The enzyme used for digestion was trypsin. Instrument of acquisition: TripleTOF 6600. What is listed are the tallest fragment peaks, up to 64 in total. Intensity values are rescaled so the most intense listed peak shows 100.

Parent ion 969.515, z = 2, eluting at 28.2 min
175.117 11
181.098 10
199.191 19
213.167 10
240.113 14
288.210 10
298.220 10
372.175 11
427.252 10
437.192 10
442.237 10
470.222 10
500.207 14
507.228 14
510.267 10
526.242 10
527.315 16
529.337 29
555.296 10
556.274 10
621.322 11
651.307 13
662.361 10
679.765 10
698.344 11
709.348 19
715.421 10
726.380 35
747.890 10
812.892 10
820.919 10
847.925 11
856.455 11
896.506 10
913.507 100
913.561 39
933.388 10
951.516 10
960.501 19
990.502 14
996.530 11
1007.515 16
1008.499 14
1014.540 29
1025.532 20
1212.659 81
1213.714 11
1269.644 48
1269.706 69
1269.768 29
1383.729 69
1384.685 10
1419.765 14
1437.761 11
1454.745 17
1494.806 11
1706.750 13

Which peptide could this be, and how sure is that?
LIAEGANGPTTPTADQILR (very high, 99%)

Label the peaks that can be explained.
175.117: y1 | 427.252: b4 | 529.337: y4 | 709.348: b8-17 | 715.421: y6 | 726.380: b8 | 747.890: y15-17^2 | 820.919: y16^2 | 847.925: y17-17^2 | 913.507: y8 | 960.501: prec-18^2 | 996.530: y9-18 | 1007.515: b11-18 | 1008.499: b11-17 | 1014.540: y9 | 1025.532: b11 | 1212.659: y11 | 1383.729: y13 | 1437.761: y14-17 | 1454.745: y14

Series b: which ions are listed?
b4, b8 and b11.

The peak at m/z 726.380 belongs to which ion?
You are looking at b8 at m/z 726.380, which corresponds to the first 8 residues (LIAEGANG), charge 1+.

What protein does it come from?
Glutamate dehydrogenase (T265_01567, A0A075A9C9), residues 378 to 396.

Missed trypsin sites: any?
It has none.